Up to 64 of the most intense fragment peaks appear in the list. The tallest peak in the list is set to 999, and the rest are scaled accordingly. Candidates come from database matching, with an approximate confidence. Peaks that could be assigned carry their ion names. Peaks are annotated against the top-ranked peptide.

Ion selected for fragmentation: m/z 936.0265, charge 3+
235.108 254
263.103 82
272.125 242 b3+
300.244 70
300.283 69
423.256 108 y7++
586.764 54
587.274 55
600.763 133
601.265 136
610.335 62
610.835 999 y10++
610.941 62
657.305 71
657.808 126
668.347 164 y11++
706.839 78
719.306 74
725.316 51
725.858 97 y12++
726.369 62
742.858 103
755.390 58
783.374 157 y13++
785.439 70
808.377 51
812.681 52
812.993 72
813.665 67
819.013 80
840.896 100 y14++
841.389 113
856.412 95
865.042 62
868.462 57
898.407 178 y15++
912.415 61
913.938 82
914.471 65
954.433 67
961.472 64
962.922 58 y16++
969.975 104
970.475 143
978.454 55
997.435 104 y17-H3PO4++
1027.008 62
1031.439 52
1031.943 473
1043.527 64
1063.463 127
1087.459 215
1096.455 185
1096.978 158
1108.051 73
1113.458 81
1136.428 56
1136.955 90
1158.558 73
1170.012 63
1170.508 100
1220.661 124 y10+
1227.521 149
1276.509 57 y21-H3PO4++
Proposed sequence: GVDFES(ph)S(ph)EDDDDDPFMNTSSLR(+6)R(+6)
ID confidence: high
Alternative assignments: none close
Mods: phosphorylation on S6, phosphorylation on S7, a heavy SILAC label on R22 and a heavy SILAC label on R23
Chemical formula: C95[13C]12H162N30O52P2S
Calculated mass: 2805.0553 Da
Error: +0.8 ppm
Share of listed intensity explained: 32%
Backbone bonds with an ion: 9 of 22
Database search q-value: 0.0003
Protein match: Double-strand break repair protein MRE11 (MRE11, P49959)
Protein's organism: Homo sapiens
Measured neutral mass: 2805.058 Da

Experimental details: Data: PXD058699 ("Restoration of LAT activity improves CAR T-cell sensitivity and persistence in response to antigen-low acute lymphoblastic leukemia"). The sample is from Homo sapiens. The digestion used trypsin. Precursors were fragmented using HCD; instrument: Q Exactive HF-X.